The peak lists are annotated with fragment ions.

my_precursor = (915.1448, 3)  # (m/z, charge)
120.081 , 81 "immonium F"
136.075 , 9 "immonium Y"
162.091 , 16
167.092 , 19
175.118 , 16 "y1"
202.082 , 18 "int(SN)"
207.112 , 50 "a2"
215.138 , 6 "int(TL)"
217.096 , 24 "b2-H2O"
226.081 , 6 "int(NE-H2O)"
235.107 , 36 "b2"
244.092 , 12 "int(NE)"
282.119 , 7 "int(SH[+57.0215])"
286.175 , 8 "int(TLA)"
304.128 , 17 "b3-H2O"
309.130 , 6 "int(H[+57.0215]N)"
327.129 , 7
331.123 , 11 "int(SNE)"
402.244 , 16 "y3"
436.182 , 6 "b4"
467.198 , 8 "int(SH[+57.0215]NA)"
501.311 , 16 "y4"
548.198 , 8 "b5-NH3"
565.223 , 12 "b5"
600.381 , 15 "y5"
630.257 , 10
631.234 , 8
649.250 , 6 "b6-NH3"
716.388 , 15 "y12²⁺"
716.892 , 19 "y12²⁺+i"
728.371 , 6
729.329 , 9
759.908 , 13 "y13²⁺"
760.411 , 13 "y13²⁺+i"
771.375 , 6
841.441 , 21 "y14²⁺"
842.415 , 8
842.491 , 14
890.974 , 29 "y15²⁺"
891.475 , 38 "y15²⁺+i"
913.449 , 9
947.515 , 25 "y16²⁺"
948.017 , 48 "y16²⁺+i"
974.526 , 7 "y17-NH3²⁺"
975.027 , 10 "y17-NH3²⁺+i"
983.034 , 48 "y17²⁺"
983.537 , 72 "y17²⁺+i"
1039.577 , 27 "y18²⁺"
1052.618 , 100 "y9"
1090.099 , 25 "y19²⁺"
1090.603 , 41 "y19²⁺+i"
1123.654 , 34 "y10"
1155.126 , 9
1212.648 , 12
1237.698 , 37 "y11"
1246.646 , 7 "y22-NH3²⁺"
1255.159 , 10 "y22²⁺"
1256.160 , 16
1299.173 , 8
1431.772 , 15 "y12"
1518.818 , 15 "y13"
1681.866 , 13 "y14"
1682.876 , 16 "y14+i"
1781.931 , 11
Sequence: FSSNETLAIVYSH[+57.0215]NAPLNQVVNLR, fairly high
Molecular formula: C121H191N35O38 | Theoretical neutral mass: 2742.4089 Da | Precursor mass error: +1.3 ppm | Explained intensity: 87% | Protein: Dolichyl-diphosphooligosaccharide--protein glycosyltransferase subunit 1 (OST1, P41543) | Organism: Saccharomyces cerevisiae

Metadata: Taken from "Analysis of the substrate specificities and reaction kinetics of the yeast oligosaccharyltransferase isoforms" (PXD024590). Sample organism: Saccharomyces cerevisiae. The study compares the two isoforms of the yeast oligosaccharyltransferase complex, containing either Ost3p or Ost6p, purified from engineered strains that express only one isoform. Mass spectrometry of the purified complexes measured glycosylation site occupancy (after EndoH treatment) and site-specific glycan profiles on the complex glycoproteins Stt3p, Wbp1p and Ost1p. Kinetic assays with synthetic peptides and lipid-linked oligosaccharides were done separately by UPLC. Sample conditions: strain: BY4742 derivative; material: purified oligosaccharyltransferase complex; genotype: OST3 complex only (ost6 deletion, OST3 overexpression, OST4-1D4 tag); extract: tryptic peptides, EndoH deglycosylated. Proteolysis was carried out with trypsin. Spectra were recorded on Q Exactive using HCD fragmentation.